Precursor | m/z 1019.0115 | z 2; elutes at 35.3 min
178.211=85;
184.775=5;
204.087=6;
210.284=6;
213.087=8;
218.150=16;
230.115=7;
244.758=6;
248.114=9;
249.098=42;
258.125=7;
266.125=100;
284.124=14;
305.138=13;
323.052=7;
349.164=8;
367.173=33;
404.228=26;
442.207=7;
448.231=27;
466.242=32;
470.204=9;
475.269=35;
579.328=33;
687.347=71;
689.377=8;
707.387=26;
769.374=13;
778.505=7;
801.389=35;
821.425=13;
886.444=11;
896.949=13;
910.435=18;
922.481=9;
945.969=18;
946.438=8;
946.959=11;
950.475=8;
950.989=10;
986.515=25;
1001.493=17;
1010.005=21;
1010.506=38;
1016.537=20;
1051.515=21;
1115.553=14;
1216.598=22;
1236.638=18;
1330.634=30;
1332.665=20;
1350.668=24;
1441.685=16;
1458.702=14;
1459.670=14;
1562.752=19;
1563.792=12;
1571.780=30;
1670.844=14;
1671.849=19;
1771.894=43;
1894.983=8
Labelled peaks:
mz,ion
218.150,y2 +AK
404.228,y3 +W
475.269,y4 +A
687.347,y6 +PD
801.389,y7 +N
986.515,y9 +GK
1115.553,y10 +E
1216.598,y11 +T
1330.634,y12 +N
1458.702,y13 +Q
1571.780,y14 +L
1670.844,y15 +V
1771.894,y16 +T
886.444,y16(2+)
950.475,y17(2+) +Q
266.125,b2 +HQ
367.173,b3 +T
466.242,b4 +V
579.328,b5 +L
707.387,b6 +Q
821.425,b7 +N
922.481,b8 +T
1051.515,b9 +E
1236.638,b11 +GK
1350.668,b12 +N
1562.752,b14 +PD
910.435,b16(2+) +AW
945.969,b17(2+) +A
1441.685,y13-NH3
248.114,b2-H2O
249.098,b2-NH3
349.164,b3-H2O
448.231,b4-H2O
689.377,b6-H2O
1332.665,b12-H2O
1010.005,prec-H2O(2+)
1010.506,prec-NH3(2+)
213.087,internal-PD
230.115,internal-QT
258.125,internal-AW
284.124,internal-PDA
470.204,internal-PDAW
1671.849,y15+i
First choice: HQTVLQNTEGKNPDAWAK, probability 99%
Modified residues: none | Molecular formula: C88H137N27O29 | Monoisotopic mass: 2036.0076 Da | Error: +0.4 ppm | Share of listed intensity explained: 79% | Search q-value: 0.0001 | Source protein: Serotransferrin (TF, F7DHR8) | Stretches of unproven order: G10-K11, P13-D14

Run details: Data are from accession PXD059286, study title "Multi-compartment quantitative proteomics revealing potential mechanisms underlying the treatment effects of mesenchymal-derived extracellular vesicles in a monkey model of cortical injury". The specimen is from Macaca mulatta. Experimental condition: material: depleted plasma; health: cortical injury of primary motor cortex; time: 14 days after injury (before second infusion). Protein cleavage by trypsin. The fragmentation method was HCD, and the measurements were made on Orbitrap Fusion Lumos.